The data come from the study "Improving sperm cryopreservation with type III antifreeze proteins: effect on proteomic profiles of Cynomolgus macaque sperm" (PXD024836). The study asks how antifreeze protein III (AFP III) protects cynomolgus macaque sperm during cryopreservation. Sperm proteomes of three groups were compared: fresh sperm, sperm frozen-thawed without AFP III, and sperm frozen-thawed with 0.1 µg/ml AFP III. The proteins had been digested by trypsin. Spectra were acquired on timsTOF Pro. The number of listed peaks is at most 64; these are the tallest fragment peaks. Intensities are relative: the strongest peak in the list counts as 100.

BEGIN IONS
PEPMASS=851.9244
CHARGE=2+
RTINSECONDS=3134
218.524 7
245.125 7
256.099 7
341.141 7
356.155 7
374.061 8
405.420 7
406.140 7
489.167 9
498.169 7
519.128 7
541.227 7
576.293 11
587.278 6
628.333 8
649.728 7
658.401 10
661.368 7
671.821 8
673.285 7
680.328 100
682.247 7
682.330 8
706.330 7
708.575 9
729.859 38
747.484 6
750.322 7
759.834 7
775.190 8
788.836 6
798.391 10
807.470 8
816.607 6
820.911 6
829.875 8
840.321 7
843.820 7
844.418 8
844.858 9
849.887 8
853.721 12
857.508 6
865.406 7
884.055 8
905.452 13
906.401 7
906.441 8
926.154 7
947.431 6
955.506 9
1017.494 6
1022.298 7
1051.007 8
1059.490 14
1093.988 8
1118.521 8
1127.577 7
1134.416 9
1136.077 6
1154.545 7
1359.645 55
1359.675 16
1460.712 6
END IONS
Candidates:
* LMVPEDISELETAQK (prob. 0.90)
PTMs: none
Chemical formula: C73H123N17O27S
Mass error: -9.0 ppm
Explained intensity: 31%
Bonds covered: 4 of 14
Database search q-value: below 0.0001
Neutral mass: 1701.834 Da
Fragment annotation:
| m/z | ion |
|---|---|
| 576.293 | y5 |
| 905.452 | y8 |
| 1359.675 | y12 |
| 680.328 | y12++ |
| 729.859 | y13++ |
| 245.125 | b2 |
| 798.391 | b7 |
| 1127.577 | b10 |
| 671.821 | y12-NH3++ |